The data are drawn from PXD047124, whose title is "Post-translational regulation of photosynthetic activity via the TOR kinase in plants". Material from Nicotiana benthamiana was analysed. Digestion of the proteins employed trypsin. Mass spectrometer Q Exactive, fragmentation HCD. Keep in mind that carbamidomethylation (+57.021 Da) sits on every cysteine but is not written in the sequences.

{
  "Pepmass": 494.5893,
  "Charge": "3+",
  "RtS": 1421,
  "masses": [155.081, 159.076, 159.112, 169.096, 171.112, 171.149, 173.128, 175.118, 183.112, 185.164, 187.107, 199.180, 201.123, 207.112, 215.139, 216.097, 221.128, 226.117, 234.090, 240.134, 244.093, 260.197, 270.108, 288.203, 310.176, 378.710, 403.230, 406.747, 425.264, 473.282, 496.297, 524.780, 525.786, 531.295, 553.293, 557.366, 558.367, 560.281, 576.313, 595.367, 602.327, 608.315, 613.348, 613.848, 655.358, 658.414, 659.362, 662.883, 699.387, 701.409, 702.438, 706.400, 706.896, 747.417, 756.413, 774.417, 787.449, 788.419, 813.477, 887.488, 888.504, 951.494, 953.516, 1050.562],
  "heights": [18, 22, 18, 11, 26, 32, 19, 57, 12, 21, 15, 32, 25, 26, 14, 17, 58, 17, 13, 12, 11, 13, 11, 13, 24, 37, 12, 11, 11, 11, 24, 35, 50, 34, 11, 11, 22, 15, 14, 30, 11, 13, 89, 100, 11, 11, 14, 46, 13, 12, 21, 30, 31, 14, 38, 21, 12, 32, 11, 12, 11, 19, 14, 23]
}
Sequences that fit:
1. GLCTPGDSVVALHR (prob. 0.98)
PTMs: only the fixed ones
Molecular formula: C62H104N20O20S
Precursor mass error: +0.3 ppm
Intensity explained: 17%
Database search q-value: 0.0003
From protein: Pyruvate kinase (LOC104233810, A0A1U7X7A1)
Protein positions: 484-497
Precursor neutral mass: 1480.746 Da
Matched peaks: b2 171.112 | y1 175.118 | y3 425.264 | y4 496.297 | y10++ 525.786 | y11++ 576.313 | y5 595.367 | y9 953.516 | y10 1050.562